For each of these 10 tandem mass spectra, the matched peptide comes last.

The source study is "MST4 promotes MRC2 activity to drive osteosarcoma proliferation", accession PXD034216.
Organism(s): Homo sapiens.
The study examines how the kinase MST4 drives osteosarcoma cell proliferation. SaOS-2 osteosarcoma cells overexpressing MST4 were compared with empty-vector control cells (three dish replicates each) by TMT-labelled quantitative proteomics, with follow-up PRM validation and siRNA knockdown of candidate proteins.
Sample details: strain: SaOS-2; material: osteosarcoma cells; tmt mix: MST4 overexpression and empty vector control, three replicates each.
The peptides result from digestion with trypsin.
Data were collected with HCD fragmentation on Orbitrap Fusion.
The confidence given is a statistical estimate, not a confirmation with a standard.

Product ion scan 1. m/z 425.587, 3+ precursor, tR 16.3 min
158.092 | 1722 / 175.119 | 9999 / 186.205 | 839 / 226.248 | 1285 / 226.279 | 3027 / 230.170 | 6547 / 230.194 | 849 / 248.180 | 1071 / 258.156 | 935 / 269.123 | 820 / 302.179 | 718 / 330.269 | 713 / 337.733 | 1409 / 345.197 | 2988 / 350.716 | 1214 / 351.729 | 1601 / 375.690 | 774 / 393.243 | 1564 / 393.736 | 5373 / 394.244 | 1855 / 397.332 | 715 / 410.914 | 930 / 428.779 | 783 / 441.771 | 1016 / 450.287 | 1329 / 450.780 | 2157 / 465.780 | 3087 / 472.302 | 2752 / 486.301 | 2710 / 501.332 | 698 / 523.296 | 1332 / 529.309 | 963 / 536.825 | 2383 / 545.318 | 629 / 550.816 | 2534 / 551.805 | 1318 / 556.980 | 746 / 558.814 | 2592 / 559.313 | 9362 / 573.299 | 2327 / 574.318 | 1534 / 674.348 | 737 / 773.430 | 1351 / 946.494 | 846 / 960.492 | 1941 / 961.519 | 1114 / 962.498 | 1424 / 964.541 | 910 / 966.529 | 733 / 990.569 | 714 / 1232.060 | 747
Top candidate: (tmt)-DK(tmt)PTAER - probable, 95%
Interpreted peaks:
  175.119 y1+
  573.299 y5+
  465.780 y6++
  345.197 b1+
  351.729 b2++
  450.780 b4++
  486.301 b5++
  550.816 b6++
  158.092 y1-NH3+
  441.771 b4-H2O++
  230.170 tag ion

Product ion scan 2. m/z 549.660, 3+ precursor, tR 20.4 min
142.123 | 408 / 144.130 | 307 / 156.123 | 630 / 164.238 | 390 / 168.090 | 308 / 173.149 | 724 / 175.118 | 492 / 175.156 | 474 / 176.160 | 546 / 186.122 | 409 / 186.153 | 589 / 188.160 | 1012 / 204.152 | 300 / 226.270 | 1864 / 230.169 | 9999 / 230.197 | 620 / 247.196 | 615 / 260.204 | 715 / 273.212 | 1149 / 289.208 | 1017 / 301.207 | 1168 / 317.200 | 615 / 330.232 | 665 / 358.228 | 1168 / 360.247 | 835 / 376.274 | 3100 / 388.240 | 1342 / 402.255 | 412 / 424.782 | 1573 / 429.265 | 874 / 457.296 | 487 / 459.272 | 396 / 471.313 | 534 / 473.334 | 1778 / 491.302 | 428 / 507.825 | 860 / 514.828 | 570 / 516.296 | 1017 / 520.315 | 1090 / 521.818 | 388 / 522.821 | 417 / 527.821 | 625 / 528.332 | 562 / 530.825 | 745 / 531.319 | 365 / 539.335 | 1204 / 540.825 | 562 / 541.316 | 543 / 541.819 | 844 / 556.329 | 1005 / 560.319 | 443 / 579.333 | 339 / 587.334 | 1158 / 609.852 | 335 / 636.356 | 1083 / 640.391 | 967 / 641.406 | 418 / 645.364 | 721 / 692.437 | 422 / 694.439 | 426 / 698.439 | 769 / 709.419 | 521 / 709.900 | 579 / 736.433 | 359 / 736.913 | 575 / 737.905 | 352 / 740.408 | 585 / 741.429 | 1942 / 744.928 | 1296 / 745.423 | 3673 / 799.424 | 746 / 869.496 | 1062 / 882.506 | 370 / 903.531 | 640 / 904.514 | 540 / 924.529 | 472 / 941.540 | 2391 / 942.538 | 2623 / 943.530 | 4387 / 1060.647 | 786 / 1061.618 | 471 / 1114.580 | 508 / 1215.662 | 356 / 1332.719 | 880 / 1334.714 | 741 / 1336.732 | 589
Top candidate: (tmt)-AQSAPDK(tmt)DK(tmt) - confident, 99%
Interpreted peaks:
  376.274 y1+
  491.302 y2+
  424.782 y3++
  1060.647 y5+
  530.825 y5++
  609.852 y7++
  301.207 b1+
  429.265 b2+
  516.296 b3+
  587.334 b4+
  799.424 b6+
  636.356 b8++
  521.818 y5-H2O++
  273.212 a1+
  230.169 tag ion

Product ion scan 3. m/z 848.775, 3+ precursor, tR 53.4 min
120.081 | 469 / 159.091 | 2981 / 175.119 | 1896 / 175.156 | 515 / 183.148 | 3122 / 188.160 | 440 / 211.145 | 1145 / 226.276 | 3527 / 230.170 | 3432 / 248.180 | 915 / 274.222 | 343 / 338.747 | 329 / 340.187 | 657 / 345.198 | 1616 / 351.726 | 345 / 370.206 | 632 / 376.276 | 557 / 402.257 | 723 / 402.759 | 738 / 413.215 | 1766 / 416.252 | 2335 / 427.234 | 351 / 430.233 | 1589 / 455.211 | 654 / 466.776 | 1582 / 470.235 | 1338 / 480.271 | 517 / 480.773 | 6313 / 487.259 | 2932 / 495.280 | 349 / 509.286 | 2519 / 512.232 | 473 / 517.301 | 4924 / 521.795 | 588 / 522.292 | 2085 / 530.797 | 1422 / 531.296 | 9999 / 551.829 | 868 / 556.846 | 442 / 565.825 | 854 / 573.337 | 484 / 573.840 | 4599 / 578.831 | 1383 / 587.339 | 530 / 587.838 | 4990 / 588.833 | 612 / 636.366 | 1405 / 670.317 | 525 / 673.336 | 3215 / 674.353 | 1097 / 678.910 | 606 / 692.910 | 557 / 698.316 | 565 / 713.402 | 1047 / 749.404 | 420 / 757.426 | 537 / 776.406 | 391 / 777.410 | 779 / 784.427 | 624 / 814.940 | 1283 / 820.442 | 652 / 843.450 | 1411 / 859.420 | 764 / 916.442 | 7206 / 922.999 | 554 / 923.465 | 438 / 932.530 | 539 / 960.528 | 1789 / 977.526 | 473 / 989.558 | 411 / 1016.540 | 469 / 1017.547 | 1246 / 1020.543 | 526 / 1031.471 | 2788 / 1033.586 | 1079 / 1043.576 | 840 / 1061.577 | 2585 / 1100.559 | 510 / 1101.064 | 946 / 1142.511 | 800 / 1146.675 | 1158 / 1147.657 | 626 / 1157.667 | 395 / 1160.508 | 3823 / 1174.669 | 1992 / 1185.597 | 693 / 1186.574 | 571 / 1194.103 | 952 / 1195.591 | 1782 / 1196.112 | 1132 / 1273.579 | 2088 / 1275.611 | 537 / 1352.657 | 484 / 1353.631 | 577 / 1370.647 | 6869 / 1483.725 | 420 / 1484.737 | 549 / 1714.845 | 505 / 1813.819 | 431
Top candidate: (tmt)-DK(tmt)EETLPLEDGWWGPGTR - confident, 99%
Interpreted peaks:
  175.119 y1+
  430.233 y4+
  487.259 y5+
  673.336 y6+
  859.420 y7+
  916.442 y8+
  1031.471 y9+
  1160.508 y10+
  1273.579 y11+
  1370.647 y12+
  1483.725 y13+
  1100.559 y17++
  345.198 b1+
  351.726 b2++
  416.252 b3++
  960.528 b4+
  480.773 b4++
  1061.577 b5+
  531.296 b5++
  1174.669 b6+
  587.838 b6++
  636.366 b7++
  692.910 b8++
  757.426 b9++
  814.940 b10++
  843.450 b11++
  1185.597 b17++
  413.215 y4-NH3+
  470.235 y5-NH3+
  1142.511 y10-H2O+
  1353.631 y12-NH3+
  1043.576 b5-H2O+
  522.292 b5-H2O++
  578.831 b6-H2O++
  1033.586 a5+
  1146.675 a6+
  183.148 internal LP-CO
  211.145 internal LP
  340.187 internal PLE
  455.211 internal PLED
  512.232 internal PLEDG
  698.316 internal PLEDGW
  159.091 Imm-W
  230.170 tag ion
  1101.064 y17++ isotope
  1484.737 y13+ isotope

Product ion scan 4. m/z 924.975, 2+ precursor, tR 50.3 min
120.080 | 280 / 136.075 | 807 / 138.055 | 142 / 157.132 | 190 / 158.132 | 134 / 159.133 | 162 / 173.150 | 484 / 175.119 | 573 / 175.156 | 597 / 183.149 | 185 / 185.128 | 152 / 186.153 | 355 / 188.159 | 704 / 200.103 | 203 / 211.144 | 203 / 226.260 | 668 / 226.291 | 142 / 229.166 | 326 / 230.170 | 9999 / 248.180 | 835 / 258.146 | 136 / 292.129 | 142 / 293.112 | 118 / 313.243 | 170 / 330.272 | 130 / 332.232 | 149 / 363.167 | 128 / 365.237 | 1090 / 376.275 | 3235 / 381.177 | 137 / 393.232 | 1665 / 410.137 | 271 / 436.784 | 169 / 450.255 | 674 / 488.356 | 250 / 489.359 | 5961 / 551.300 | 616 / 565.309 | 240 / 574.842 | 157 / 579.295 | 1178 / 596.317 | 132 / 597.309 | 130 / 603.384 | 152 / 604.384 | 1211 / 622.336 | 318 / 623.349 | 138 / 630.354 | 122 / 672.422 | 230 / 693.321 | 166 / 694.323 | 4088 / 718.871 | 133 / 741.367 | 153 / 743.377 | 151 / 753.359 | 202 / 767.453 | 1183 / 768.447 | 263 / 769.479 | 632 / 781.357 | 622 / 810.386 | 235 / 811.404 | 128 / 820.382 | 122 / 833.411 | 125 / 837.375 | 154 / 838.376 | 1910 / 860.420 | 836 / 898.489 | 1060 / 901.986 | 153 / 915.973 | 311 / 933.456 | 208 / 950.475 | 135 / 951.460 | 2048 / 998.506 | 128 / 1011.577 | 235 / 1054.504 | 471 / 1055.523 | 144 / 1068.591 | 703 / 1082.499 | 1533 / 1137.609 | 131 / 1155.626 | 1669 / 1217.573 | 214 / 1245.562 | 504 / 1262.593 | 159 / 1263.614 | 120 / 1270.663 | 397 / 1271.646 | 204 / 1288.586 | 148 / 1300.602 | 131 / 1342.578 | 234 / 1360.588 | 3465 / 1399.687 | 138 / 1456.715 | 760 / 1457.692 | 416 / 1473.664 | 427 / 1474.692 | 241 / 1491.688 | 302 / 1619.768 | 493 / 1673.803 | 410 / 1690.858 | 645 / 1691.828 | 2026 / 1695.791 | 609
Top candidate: (tmt)-YGEDSGLMYDLK(tmt) - confident, 99%
Interpreted peaks:
  376.275 y1+
  489.359 y2+
  604.384 y3+
  767.453 y4+
  898.489 y5+
  1011.577 y6+
  1068.591 y7+
  1155.626 y8+
  1270.663 y9+
  1399.687 y10+
  1456.715 y11+
  393.232 b1+
  450.255 b2+
  579.295 b3+
  694.323 b4+
  781.357 b5+
  838.376 b6+
  951.460 b7+
  1082.499 b8+
  1245.562 b9+
  1360.588 b10+
  1473.664 b11+
  1137.609 y8-H2O+
  933.456 b7-H2O+
  1342.578 b10-H2O+
  365.237 a1+
  551.300 a3+
  753.359 a5+
  810.386 a6+
  1054.504 a8+
  1217.573 a9+
  915.973 parent-H2O++
  258.146 internal SGL
  410.137 internal MYD
  136.075 Imm-Y
  230.170 tag ion

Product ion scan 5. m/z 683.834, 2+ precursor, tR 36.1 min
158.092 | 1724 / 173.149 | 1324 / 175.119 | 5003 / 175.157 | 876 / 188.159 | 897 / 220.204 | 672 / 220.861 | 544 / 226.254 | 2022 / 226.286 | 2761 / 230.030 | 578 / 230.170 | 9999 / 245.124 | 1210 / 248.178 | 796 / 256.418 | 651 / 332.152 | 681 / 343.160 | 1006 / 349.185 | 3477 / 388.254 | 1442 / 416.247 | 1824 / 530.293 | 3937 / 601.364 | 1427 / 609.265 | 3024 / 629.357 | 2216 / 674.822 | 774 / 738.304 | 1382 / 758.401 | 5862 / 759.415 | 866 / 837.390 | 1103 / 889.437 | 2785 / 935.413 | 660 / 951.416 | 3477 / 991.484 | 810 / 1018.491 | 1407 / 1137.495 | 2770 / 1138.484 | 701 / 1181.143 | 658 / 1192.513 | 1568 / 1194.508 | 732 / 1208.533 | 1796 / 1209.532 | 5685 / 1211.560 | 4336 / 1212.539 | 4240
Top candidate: (tmt)-WNVEMESSR - confident, 99%
Interpreted peaks:
  175.119 y1+
  349.185 y3+
  609.265 y5+
  738.304 y6+
  837.390 y7+
  951.416 y8+
  416.247 b1+
  530.293 b2+
  629.357 b3+
  758.401 b4+
  889.437 b5+
  1018.491 b6+
  158.092 y1-NH3+
  245.124 y2-NH3+
  332.152 y3-NH3+
  388.254 a1+
  601.364 a3+
  674.822 parent-H2O++
  343.160 internal NVE
  230.170 tag ion

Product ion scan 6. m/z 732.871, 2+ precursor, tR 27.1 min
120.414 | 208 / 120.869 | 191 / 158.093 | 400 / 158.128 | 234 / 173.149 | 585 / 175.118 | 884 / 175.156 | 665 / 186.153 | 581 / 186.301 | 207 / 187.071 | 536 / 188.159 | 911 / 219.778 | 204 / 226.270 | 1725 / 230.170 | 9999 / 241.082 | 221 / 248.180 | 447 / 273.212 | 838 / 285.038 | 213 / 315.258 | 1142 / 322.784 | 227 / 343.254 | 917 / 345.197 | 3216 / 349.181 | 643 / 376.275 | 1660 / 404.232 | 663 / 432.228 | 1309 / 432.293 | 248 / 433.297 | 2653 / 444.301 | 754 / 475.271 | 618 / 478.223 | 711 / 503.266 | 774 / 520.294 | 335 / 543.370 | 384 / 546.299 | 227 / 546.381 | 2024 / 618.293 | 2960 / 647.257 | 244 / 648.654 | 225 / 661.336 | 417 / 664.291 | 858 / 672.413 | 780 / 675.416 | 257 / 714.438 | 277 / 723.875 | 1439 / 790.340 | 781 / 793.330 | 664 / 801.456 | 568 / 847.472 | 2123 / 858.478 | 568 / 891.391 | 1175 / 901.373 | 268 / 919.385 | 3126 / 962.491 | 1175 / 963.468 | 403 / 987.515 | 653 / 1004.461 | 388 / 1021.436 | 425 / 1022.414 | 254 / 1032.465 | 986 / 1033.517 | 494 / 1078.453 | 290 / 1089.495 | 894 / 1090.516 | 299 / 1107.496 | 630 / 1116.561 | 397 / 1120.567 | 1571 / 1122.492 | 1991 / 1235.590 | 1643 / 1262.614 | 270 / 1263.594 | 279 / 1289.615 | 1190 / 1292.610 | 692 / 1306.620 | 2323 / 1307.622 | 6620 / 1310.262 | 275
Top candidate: (tmt)-ITVEEGEESSR - confident, 99%
Interpreted peaks:
  175.118 y1+
  349.181 y3+
  478.223 y4+
  664.291 y6+
  793.330 y7+
  1021.436 y9+
  1122.492 y10+
  343.254 b1+
  444.301 b2+
  543.370 b3+
  672.413 b4+
  801.456 b5+
  858.478 b6+
  987.515 b7+
  1116.561 b8+
  158.093 y1-NH3+
  647.257 y6-NH3+
  315.258 a1+
  723.875 parent-H2O++
  230.170 tag ion

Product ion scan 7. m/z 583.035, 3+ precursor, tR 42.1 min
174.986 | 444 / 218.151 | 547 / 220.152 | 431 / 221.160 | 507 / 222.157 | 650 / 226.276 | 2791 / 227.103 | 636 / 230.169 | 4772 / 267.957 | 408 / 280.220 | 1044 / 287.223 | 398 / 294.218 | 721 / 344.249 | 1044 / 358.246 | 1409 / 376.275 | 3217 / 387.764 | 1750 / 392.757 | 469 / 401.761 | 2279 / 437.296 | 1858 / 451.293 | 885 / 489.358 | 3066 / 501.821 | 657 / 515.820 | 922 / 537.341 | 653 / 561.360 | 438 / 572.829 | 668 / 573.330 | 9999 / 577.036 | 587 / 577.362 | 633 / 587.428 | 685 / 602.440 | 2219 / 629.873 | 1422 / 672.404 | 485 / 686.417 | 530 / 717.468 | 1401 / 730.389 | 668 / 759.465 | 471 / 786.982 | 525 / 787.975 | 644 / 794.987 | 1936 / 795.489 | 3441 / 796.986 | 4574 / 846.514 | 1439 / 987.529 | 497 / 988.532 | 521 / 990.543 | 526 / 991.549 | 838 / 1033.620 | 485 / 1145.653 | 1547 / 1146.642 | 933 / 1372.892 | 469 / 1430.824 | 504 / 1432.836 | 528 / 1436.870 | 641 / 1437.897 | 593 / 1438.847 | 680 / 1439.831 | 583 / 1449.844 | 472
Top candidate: (tmt)-K(tmt)QSVEDILK(tmt) - confident, 99%
Interpreted peaks:
  376.275 y1+
  489.358 y2+
  602.440 y3+
  717.468 y4+
  846.514 y5+
  587.428 b1+
  294.218 b1++
  358.246 b2++
  401.761 b3++
  451.293 b4++
  515.820 b5++
  1145.653 b6+
  573.330 b6++
  629.873 b7++
  686.417 b8++
  392.757 b3-H2O++
  577.036 parent-H2O+++
  577.362 parent-NH3+++
  230.169 tag ion

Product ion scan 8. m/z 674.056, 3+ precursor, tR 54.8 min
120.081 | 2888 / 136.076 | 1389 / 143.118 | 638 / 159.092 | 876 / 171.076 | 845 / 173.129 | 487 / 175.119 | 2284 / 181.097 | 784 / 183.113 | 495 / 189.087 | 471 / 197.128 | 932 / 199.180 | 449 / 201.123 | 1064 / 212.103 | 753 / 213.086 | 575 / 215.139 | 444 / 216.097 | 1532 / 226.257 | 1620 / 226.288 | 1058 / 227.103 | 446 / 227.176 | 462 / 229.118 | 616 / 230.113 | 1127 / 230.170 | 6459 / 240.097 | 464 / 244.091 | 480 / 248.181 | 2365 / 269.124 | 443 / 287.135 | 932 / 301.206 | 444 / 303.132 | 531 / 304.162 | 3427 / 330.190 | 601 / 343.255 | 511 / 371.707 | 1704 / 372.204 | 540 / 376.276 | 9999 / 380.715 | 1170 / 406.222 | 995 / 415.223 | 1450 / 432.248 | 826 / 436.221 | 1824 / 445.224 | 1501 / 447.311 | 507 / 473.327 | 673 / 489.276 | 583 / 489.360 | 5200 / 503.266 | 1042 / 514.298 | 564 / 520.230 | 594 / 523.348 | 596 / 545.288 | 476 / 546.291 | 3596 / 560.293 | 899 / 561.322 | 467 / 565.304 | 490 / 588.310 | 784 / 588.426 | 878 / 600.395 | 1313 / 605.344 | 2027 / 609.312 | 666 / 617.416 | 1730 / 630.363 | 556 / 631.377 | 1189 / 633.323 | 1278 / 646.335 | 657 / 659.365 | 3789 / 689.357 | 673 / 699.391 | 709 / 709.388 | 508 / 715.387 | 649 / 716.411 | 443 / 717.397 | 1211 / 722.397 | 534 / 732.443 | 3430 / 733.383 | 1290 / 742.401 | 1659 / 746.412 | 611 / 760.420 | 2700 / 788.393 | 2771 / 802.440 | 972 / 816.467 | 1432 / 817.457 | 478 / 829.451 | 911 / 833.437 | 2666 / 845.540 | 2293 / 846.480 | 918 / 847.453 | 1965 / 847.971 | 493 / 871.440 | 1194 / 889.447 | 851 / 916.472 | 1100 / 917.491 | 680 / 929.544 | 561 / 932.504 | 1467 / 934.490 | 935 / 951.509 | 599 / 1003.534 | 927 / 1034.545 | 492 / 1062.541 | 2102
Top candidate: (tmt)-MANITSSQILDQLK(tmt) - confident, 99%
Interpreted peaks:
  376.276 y1+
  489.360 y2+
  617.416 y3+
  732.443 y4+
  845.540 y5+
  432.248 b2+
  546.291 b3+
  659.365 b4+
  760.420 b5+
  847.453 b6+
  934.490 b7+
  1062.541 b8+
  600.395 y3-NH3+
  742.401 b5-H2O+
  829.451 b6-H2O+
  916.472 b7-H2O+
  631.377 a4+
  1034.545 a8+
  303.132 internal SSQ
  230.170 tag ion

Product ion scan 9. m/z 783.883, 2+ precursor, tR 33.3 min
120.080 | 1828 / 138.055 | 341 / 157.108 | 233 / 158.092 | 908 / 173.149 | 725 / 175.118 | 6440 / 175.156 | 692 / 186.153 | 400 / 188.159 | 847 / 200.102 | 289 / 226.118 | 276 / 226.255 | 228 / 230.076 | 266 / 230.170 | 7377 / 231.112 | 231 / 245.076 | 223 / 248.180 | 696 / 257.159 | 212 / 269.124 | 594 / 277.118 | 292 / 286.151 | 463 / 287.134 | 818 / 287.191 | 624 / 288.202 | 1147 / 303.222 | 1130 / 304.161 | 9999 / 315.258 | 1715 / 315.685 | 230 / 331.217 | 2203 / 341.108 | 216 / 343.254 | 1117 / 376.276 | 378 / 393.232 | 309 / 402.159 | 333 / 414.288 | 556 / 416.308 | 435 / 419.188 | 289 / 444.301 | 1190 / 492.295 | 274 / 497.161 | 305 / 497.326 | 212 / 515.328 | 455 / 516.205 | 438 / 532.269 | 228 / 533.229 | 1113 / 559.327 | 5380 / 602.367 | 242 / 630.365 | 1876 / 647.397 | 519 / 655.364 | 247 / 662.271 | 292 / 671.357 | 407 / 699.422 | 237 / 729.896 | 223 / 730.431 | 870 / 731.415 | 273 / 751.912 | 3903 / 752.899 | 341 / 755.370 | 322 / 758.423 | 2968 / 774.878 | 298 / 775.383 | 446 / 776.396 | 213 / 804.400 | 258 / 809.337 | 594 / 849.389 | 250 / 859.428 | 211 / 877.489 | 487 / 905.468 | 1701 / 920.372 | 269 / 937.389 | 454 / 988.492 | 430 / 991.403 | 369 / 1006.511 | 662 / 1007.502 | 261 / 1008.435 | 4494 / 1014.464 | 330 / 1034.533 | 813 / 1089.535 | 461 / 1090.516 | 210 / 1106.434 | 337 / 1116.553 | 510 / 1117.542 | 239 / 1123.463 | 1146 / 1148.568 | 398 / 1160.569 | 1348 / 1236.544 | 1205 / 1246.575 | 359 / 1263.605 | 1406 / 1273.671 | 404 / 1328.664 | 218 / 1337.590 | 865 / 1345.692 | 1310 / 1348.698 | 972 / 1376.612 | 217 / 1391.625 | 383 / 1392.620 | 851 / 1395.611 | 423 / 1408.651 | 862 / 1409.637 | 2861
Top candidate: (tmt)-TLDAQFENDER - confident, 99%
Interpreted peaks:
  175.118 y1+
  304.161 y2+
  419.188 y3+
  533.229 y4+
  662.271 y5+
  809.337 y6+
  1008.435 y8+
  1123.463 y9+
  1236.544 y10+
  331.217 b1+
  444.301 b2+
  559.327 b3+
  630.365 b4+
  758.423 b5+
  1034.533 b7+
  1148.568 b8+
  1263.605 b9+
  157.108 y1-H2O+
  158.092 y1-NH3+
  286.151 y2-H2O+
  287.134 y2-NH3+
  402.159 y3-NH3+
  516.205 y4-NH3+
  920.372 y7-NH3+
  991.403 y8-NH3+
  1106.434 y9-NH3+
  1246.575 b9-NH3+
  303.222 a1+
  416.308 a2+
  602.367 a4+
  730.431 a5+
  774.878 parent-H2O++
  200.102 internal AQ
  230.076 internal ND
  245.076 internal DE
  277.118 internal FE
  120.080 Imm-F
  230.170 tag ion
  775.383 parent-H2O++ isotope

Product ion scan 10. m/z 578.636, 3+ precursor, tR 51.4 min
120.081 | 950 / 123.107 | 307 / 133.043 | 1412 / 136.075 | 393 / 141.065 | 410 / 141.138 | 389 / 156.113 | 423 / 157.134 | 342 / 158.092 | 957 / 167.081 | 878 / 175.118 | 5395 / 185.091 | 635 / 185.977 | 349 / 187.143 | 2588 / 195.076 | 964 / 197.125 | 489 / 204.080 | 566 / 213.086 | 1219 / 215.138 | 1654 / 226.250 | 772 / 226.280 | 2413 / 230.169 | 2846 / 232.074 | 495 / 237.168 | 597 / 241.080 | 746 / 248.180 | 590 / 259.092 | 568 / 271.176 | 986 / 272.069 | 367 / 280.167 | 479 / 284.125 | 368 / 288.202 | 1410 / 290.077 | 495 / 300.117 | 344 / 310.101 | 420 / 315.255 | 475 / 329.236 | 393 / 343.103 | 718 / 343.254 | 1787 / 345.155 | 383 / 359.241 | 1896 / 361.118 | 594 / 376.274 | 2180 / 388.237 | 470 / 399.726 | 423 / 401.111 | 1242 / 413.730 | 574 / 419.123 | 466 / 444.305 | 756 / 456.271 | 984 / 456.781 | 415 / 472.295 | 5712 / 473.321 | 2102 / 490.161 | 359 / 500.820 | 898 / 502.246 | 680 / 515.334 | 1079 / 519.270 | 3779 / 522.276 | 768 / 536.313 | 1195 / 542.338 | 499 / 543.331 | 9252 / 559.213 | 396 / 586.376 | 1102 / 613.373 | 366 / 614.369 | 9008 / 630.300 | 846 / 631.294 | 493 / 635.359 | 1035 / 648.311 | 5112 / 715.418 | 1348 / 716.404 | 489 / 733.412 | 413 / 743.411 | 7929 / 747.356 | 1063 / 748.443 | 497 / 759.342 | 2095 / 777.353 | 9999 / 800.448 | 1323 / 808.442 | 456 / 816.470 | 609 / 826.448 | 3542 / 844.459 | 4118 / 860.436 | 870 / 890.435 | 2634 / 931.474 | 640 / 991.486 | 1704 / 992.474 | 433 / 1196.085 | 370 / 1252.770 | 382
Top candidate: (tmt)-LEAAETLEEC(cam)ALR - confident, 99%
Interpreted peaks:
  175.118 y1+
  288.202 y2+
  359.241 y3+
  519.270 y4+
  648.311 y5+
  777.353 y6+
  890.435 y7+
  991.486 y8+
  343.254 b1+
  472.295 b2+
  543.331 b3+
  614.369 b4+
  743.411 b5+
  844.459 b6+
  158.092 y1-NH3+
  271.176 y2-NH3+
  502.246 y4-NH3+
  630.300 y5-H2O+
  759.342 y6-H2O+
  826.448 b6-H2O+
  315.255 a1+
  444.305 a2+
  515.334 a3+
  586.376 a4+
  715.418 a5+
  187.143 internal TL-CO
  204.080 internal C(cam)A-CO
  215.138 internal TL
  232.074 internal C(cam)A
  241.080 internal EE-H2O
  259.092 internal EE
  272.069 internal EC(cam)-H2O
  290.077 internal EC(cam)
  343.103 internal EC(cam)A-H2O
  345.155 internal C(cam)AL
  361.118 internal EC(cam)A
  401.111 internal EEC(cam)-H2O
  419.123 internal EEC(cam)
  490.161 internal EEC(cam)A
  133.043 Imm-C(cam)
  230.169 tag ion